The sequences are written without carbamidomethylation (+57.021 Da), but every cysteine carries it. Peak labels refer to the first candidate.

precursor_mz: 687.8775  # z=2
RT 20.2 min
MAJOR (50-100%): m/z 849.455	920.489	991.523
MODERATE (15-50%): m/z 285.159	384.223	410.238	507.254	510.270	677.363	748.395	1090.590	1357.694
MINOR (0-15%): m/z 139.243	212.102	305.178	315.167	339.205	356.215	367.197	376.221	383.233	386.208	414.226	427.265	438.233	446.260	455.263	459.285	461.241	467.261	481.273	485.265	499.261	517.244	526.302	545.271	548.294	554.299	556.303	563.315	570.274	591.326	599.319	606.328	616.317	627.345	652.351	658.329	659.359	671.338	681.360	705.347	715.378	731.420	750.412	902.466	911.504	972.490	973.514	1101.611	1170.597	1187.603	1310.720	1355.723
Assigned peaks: 305.178: y3 +ASK | 376.221: y4 +A | 507.254: y5 +M | 606.328: y6 +V | 677.363: y7 +A | 748.395: y8 +A | 849.455: y9 +T | 920.489: y10 +A | 991.523: y11 +A | 1090.590: y12 +V | 659.359: y14^2 +LN | 285.159: b3 +GLN | 384.223: b4 +V | 455.263: b5 +A | 526.302: b6 +A | 627.345: b7 +T | 902.466: y10-H2O | 973.514: y11-H2O | 1187.603: y13-NH3 | 367.197: b4-NH3 | 438.233: b5-NH3 | 681.360: b8-NH3 | 427.265: a5 | 315.167: internal AATA
Call: GLNVAATAAVMAASK, 99%
Modified residues: none
Molecular formula: C58H103N17O19S
Calculated monoisotopic mass: 1373.7337 Da
Intensity explained: 61%
Protein match: Receptor expression-enhancing protein 1 (Reep1, Q8BGH4)
Location: 125-139

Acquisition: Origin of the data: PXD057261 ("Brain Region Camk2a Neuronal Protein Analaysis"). Sample species: Mus musculus. Camk2a+ excitatory neurons in mice were labelled in vivo with a cell-type-specific BONCAT tool (mutant PheRS expressed under Camk2a-Cre), brain regions were dissected, and labelled nascent proteins were enriched and analysed by LC-MS. These runs compare cortex from a BONCAT transgenic mouse with a wild-type background control to identify labelled neuronal proteins. Conditions of this sample: extract: BONCAT-labelled protein enrichment (DBCO beads). The enzyme used for digestion was trypsin. Run on timsTOF Pro.